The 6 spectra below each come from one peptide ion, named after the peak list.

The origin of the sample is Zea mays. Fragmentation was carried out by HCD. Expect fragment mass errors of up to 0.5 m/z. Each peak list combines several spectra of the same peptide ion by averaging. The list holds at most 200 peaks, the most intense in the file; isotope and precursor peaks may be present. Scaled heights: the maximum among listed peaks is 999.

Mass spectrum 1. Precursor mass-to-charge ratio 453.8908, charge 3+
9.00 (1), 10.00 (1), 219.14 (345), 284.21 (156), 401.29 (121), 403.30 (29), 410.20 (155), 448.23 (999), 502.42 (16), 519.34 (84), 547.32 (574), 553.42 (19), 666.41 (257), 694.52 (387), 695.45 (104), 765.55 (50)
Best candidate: GKFDFAFVDADK
Match confidence: 0.90
Mods: none
Molecular formula: C64H90N14O19
Peak annotations: 547.32 y5, 694.52 y6, 765.55 y7, 666.41 b6, 448.23 y4 or b4, 695.45 y6 M+1

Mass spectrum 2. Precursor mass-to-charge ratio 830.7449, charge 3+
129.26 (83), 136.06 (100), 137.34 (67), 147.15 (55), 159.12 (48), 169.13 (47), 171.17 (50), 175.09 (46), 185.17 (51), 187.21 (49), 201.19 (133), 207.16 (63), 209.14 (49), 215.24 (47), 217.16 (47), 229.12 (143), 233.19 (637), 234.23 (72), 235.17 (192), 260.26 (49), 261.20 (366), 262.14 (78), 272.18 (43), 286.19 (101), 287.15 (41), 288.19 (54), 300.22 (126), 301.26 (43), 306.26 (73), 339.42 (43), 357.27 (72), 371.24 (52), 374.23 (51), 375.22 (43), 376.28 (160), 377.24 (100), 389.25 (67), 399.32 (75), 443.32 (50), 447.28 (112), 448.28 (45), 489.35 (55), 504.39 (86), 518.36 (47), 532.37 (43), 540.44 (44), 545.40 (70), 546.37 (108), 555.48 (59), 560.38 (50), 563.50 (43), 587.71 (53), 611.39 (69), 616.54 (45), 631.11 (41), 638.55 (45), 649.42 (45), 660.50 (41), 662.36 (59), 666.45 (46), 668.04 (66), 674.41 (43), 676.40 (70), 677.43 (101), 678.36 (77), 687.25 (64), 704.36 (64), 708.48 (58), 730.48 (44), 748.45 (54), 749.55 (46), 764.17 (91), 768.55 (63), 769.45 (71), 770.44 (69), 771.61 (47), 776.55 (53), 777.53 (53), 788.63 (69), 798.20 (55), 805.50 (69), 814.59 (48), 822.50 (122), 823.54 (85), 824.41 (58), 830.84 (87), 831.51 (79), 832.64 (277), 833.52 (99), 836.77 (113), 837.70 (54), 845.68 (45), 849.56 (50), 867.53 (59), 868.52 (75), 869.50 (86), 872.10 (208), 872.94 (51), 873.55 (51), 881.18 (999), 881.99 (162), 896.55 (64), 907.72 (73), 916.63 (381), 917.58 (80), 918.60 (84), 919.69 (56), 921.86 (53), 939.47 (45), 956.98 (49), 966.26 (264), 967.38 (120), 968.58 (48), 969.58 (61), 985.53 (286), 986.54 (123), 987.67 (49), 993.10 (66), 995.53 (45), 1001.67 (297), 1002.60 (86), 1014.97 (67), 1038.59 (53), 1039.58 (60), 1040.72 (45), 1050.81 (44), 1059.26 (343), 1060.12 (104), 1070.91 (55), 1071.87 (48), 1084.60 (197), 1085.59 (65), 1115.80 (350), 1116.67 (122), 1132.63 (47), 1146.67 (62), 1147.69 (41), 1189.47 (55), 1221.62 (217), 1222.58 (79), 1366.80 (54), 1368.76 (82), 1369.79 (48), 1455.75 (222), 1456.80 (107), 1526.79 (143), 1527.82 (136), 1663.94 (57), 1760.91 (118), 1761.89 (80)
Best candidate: IFLDAVAPHASFHVYNYRPSDA
Match confidence: 0.99
Mods: none
Molecular formula: C116H164N30O32
Peak annotations: 389.25 y4, 545.40 y5, 708.48 y6, 822.50 y7, 985.53 y8, 1084.60 y9, 1221.62 y10, 1368.76 y11, 1455.75 y12, 1526.79 y13, 764.17 y13²⁺, 1663.94 y14, 1760.91 y15, 881.18 y15²⁺, 916.63 y16²⁺, 966.26 y17²⁺, 1001.67 y18²⁺, 1059.26 y19²⁺, 1115.80 y20²⁺, 261.20 b2, 374.23 b3, 489.35 b4, 560.38 b5, 730.48 b7, 371.24 y4-H2O, 872.10 y15-H2O²⁺, 233.19 a2, 136.06 imm. Y, 986.54 y8 M+1, 1085.59 y9 M+1, 1222.58 y10 M+1, 1369.79 y11 M+1, 1456.80 y12 M+1, 1527.82 y13 M+1, 1761.89 y15 M+1

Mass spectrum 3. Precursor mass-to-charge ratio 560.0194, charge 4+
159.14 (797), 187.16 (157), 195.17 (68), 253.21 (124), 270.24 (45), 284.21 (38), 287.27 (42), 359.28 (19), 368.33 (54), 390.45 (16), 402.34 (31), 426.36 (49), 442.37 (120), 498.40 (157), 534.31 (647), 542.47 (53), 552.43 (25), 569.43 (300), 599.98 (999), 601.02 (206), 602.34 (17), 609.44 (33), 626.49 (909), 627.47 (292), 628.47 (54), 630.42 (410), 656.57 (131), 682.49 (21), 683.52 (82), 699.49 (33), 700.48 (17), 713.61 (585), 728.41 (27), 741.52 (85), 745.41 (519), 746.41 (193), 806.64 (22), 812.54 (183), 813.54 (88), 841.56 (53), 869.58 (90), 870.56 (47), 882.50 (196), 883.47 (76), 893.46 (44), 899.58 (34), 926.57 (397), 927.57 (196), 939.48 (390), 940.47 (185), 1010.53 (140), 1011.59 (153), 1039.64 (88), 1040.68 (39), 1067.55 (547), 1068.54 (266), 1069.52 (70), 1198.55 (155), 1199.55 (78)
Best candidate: IRDLAGWGGLMGAGHDYYER
Match confidence: 0.99
Mods: none
Molecular formula: C99H145N29O29S
Peak annotations: 630.42 y4, 745.41 y5, 882.50 y6, 939.48 y7, 1010.53 y8, 1067.55 y9, 534.31 y9²⁺, 1198.55 y10, 599.98 y10²⁺, 656.57 y11²⁺, 713.61 y13²⁺, 806.64 y14²⁺, 270.24 b2, 498.40 b4, 569.43 b5, 626.49 b6, 812.54 b7, 869.58 b8, 926.57 b9, 1039.64 b10, 287.27 y2-NH3, 728.41 y5-NH3, 253.21 b2-NH3, 368.33 b3-NH3, 552.43 b5-NH3, 609.44 b6-NH3, 841.56 a8, 159.14 imm. W, 627.47 b6 M+1, 746.41 y5 M+1, 813.54 b7 M+1, 883.47 y6 M+1, 927.57 b9 M+1, 940.47 y7 M+1, 1040.68 b10 M+1, 1068.54 y9 M+1, 1199.55 y10 M+1

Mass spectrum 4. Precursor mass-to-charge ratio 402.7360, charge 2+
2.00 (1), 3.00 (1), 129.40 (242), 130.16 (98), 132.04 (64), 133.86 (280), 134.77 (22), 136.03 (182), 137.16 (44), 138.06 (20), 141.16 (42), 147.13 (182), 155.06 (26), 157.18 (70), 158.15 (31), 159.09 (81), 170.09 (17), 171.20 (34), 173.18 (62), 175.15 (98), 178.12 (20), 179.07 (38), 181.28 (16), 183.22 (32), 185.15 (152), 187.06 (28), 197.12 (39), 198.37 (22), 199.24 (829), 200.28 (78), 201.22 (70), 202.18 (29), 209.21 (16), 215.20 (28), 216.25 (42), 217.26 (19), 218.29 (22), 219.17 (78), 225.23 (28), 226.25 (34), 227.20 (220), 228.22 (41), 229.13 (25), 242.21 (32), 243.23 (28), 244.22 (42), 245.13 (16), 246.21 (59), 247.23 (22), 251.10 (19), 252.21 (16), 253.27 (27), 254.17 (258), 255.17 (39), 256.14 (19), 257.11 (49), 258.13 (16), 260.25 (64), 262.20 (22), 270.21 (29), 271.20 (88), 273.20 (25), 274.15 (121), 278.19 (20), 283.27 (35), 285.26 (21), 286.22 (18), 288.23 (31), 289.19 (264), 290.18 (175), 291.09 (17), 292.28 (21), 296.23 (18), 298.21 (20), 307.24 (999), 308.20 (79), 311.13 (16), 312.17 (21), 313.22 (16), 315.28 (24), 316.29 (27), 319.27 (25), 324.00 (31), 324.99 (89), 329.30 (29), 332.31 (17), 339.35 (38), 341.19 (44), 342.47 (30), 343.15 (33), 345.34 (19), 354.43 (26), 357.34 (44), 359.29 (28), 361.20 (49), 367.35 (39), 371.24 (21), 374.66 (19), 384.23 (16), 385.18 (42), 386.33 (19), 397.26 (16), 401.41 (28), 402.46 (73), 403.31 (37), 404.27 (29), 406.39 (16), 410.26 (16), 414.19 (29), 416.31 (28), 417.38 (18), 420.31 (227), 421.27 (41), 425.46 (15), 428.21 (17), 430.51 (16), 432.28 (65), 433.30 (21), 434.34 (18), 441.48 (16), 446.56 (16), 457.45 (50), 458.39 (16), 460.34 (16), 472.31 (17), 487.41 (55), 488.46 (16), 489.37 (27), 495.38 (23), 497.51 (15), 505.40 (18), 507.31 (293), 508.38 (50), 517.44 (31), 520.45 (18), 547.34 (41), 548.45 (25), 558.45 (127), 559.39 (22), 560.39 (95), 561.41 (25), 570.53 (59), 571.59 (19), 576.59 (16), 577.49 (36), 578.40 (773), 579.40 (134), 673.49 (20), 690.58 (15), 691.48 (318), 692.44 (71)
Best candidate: ILASIC[+57.0215]K
Match confidence: 0.99
Mods: carbamidomethylation on C6
Molecular formula: C35H65N9O10S
Peak annotations: 147.13 y1, 307.24 y2, 420.31 y3, 507.31 y4, 254.17 y4²⁺, 578.40 y5, 691.48 y6, 227.20 b2, 289.19 y2-H2O, 489.37 y4-H2O, 560.39 y5-H2O, 367.35 b4-H2O, 199.24 a2, 421.27 y3 M+1, 508.38 y4 M+1, 579.40 y5 M+1, 692.44 y6 M+1

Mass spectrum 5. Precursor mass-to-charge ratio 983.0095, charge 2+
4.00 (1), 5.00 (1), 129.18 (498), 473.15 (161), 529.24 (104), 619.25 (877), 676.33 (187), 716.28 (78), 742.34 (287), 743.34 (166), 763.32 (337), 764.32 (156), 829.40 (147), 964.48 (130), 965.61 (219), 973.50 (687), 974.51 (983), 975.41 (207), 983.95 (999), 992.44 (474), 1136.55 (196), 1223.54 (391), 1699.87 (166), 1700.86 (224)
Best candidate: KHSEFISYPISLWTEK
Match confidence: 0.90
Mods: none
Molecular formula: C93H137N21O26
Peak annotations: 676.33 y5, 763.32 y6, 973.50 y8, 1136.55 y9, 1223.54 y10, 1699.87 y14, 742.34 b6, 829.40 b7, 992.44 b8, 129.18 y1-H2O, 964.48 a8, 743.34 b6 M+1, 764.32 y6 M+1

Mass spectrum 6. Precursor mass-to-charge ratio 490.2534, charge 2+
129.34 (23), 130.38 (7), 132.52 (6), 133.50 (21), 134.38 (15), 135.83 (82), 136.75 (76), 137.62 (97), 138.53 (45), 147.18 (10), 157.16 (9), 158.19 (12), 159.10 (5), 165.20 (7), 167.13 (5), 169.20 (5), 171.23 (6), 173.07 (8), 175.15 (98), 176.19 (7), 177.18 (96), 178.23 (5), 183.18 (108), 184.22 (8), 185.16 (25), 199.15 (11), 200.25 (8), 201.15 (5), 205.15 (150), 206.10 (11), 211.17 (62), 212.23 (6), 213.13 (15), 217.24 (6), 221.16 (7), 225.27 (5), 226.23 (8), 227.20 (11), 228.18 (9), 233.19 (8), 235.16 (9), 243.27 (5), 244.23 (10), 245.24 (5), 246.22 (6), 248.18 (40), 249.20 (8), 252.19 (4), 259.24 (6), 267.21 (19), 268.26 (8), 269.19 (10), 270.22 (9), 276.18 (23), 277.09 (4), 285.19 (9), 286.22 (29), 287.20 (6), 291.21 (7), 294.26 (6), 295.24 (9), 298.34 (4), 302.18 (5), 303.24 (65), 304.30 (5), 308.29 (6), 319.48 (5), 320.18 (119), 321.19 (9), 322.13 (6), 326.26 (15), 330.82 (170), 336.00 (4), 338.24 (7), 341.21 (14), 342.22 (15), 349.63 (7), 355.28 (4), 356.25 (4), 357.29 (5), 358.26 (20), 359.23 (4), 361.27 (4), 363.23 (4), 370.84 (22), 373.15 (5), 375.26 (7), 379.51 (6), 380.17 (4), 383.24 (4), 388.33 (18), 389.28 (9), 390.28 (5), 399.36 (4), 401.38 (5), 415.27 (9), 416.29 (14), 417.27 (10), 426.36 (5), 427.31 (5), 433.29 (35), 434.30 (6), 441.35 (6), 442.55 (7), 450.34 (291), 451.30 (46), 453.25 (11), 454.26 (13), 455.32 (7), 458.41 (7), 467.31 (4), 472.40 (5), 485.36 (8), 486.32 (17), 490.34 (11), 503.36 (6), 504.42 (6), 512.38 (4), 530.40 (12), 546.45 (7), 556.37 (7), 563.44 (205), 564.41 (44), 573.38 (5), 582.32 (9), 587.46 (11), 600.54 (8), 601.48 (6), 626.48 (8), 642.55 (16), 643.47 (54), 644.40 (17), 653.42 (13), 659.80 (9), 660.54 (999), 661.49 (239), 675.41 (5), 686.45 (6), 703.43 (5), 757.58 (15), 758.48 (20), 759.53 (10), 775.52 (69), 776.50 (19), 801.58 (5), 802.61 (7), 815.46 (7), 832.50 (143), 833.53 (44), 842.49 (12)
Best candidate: FGDPLFQR
Match confidence: 0.99
Mods: none
Molecular formula: C46H66N12O12
Peak annotations: 175.15 y1, 303.24 y2, 450.34 y3, 563.44 y4, 660.54 y5, 330.82 y5²⁺, 775.52 y6, 832.50 y7, 205.15 b2, 320.18 b3, 286.22 y2-NH3, 433.29 y3-NH3, 643.47 y5-NH3, 177.18 a2, 434.30 y3-NH3 M+1, 451.30 y3 M+1, 564.41 y4 M+1, 644.40 y5-NH3 M+1, 661.49 y5 M+1, 776.50 y6 M+1, 833.53 y7 M+1